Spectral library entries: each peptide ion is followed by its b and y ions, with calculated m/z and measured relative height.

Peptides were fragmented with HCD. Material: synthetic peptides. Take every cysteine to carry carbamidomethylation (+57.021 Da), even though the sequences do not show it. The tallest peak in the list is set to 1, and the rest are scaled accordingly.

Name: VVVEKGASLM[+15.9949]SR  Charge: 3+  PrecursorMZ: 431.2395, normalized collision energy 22
199.14 = 0.160 b(2)
409.19 = 0.020 y(3)
433.23 = 0.120 y(8)++
497.75 = 0.080 y(9)++
515.78 = 0.020 b(10)++
547.29 = 1.000 y(10)++
596.82 = 0.220 y(11)++
609.30 = 0.020 y(5)
737.36 = 0.050 y(7)
865.46 = 0.010 y(8)

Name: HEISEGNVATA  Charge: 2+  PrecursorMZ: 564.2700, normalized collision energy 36
191.10 = 0.380 y(2)
262.14 = 0.020 y(3)
267.11 = 0.260 b(2)
380.19 = 0.180 b(3)
384.17 = 0.030 b(7)++
433.70 = 0.040 b(8)++
467.22 = 0.080 b(4)
596.27 = 0.140 b(5)
653.29 = 0.220 b(6)
767.33 = 1.000 b(7)
866.40 = 0.190 b(8)
937.44 = 0.090 b(9)

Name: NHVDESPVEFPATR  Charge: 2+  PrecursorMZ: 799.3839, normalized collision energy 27
175.12 = 0.040 y(1)
252.11 = 1.000 b(2)
276.17 = 0.010 y(2)
347.20 = 0.010 y(3)
351.18 = 0.570 b(3)
444.26 = 0.240 y(4)
466.20 = 0.150 b(4)
591.32 = 0.200 y(5)
595.25 = 0.170 b(5)
682.28 = 0.220 b(6)
720.37 = 0.070 y(6)
742.36 = 0.260 y(13)++
819.44 = 0.020 y(7)
878.40 = 0.040 b(8)
916.49 = 0.490 y(8)
1003.52 = 0.280 y(9)
1007.44 = 0.090 b(9)
1132.56 = 0.180 y(10)
1154.51 = 0.080 b(10)
1247.59 = 0.610 y(11)
1346.66 = 0.470 y(12)

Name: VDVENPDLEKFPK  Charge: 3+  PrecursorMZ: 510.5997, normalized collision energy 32
147.11 = 0.120 y(1)
215.10 = 0.840 b(2)
244.17 = 0.600 y(2)
314.17 = 0.050 b(3)
381.23 = 0.050 y(6)++
391.23 = 0.220 y(3)
438.74 = 0.030 y(7)++
443.21 = 0.010 b(4)
487.27 = 0.730 y(8)++
519.33 = 0.160 y(4)
544.29 = 0.470 y(9)++
557.26 = 0.050 b(5)
608.81 = 0.260 y(10)++
648.37 = 0.160 y(5)
658.35 = 0.310 y(11)++
715.86 = 0.440 y(12)++
761.46 = 0.220 y(6)
876.48 = 0.160 y(7)
973.54 = 1.000 y(8)
1087.58 = 0.250 y(9)
1216.62 = 0.110 y(10)

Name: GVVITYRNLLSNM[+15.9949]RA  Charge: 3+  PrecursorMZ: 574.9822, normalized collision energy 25
157.10 = 0.170 b(2)
256.17 = 0.320 b(3)
297.64 = 0.020 y(5)++
354.18 = 0.020 y(6)++
369.25 = 0.050 b(4)
452.26 = 0.020 b(8)++
470.30 = 0.020 b(5)
507.23 = 0.030 y(4)
508.80 = 0.040 b(9)++
545.79 = 0.030 y(9)++
594.27 = 0.240 y(5)
627.32 = 0.210 y(10)++
677.85 = 1.000 y(11)++
707.35 = 0.080 y(6)
734.39 = 0.900 y(12)++
783.92 = 0.570 y(13)++
903.50 = 0.030 b(8)
1016.59 = 0.030 b(9)